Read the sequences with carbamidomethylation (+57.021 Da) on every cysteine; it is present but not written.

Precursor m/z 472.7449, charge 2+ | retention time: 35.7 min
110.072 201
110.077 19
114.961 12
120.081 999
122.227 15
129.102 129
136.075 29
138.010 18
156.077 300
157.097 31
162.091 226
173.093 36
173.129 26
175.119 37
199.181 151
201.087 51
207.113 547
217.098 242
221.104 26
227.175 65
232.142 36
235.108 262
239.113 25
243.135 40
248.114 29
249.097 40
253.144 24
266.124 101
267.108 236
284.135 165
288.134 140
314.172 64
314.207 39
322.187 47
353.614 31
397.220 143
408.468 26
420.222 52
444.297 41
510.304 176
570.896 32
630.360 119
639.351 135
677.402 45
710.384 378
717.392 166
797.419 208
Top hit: FSAELIQH, 0.99
Molecular formula: C43H65N11O13
Mass error: -1.1 ppm
Intensity explained: 78%
Bonds covered: 7 of 7
Protein match: ATP-dependent RNA helicase SUPV3L1, mitochondrial (SUPV3L1, Q8IYB8)
Organism: Homo sapiens
Observed mass: 943.475 Da
Order not shown by the fragments: none
Assigned peaks: imm. F 120.081 | a2 207.113 | y6 710.384 | y1 156.077 | b2 235.108 | b2-18 217.098 | y2-17 267.108 | y7 797.419 | imm. H 110.072 | y4 510.304 | y2 284.135 | internal LI-28 199.181 | y3 397.220 | b3-18 288.134 | y5 639.351 | y2-18 266.124 | internal LI 227.175 | internal AEL 314.172 | internal AE 201.087 | internal EL 243.135 | internal AE-28 173.093

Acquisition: Sample organism: Homo sapiens. Method used for fragmentation: HCD.